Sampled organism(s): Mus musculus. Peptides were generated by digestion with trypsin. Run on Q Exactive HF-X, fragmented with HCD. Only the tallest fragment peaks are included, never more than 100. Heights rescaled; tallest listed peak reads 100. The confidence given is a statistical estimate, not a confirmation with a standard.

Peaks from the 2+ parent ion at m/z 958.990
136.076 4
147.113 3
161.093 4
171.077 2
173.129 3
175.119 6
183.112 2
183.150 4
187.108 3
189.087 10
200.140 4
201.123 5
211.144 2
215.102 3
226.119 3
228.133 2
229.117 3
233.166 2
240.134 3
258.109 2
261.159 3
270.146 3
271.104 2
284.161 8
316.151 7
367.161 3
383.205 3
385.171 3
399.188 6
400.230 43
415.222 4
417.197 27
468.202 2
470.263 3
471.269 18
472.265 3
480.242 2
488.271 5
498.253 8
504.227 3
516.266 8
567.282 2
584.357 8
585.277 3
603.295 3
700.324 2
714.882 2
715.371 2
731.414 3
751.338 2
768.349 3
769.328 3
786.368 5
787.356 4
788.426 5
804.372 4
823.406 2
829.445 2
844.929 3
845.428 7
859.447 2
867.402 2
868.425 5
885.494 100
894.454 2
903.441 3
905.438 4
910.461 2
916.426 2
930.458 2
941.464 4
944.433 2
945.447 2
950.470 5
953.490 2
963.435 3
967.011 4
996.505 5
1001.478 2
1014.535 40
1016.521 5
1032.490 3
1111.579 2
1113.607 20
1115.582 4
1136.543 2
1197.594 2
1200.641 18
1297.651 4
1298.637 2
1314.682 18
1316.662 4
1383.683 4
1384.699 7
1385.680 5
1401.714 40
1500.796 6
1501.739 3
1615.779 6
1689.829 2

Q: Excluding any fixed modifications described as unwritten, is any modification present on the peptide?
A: Modifications to report: none.

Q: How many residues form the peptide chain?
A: Number of residues: 19.

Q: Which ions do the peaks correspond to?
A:
* 885.494 = y9
* 400.230 = y4
* 1014.535 = y10
* 1401.714 = y14
* 417.197 = b4
* 1113.607 = y11
* 1200.641 = y12
* 1314.682 = y13
* 471.269 = y5
* 189.087 = b2
* 284.161 = b3-H2O
* 584.357 = y6
* 498.253 = b5-H2O
* 516.266 = b5
* 316.151 = int SLD
* 1384.699 = y14-NH3
* 1500.796 = y15
* 399.188 = b4-H2O
* 175.119 = y1
* 950.470 = p-NH3++
* 488.271 = a5
* 201.123 = int SL
* 786.368 = b8-H2O
* 1297.651 = y13-NH3
* 787.356 = b8-NH3
* 804.372 = b8
* 415.222 = int SLDV
* 161.093 = a2
* 603.295 = b6
* 731.414 = y7
* 383.205 = y4-NH3
* 187.108 = int VS
* 173.129 = int SL-CO
* 215.102 = int DV
* 229.117 = int LD
* 261.159 = int FL
* 226.119 = int APG
* 903.441 = b9
* 1032.490 = b10
* 233.166 = int FL-CO
* 700.324 = b7-NH3
* 183.112 = int SL-H2O
* 171.077 = b2-H2O

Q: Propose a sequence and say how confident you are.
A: TSLDVSNSVEPGFLAPGAR (prob. 99%)

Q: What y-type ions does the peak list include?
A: y1, y4, y5, y6, y7, y9, y10, y11, y12, y13, y14 and y15.

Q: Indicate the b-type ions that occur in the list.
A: b2, b4, b5, b6, b8, b9 and b10.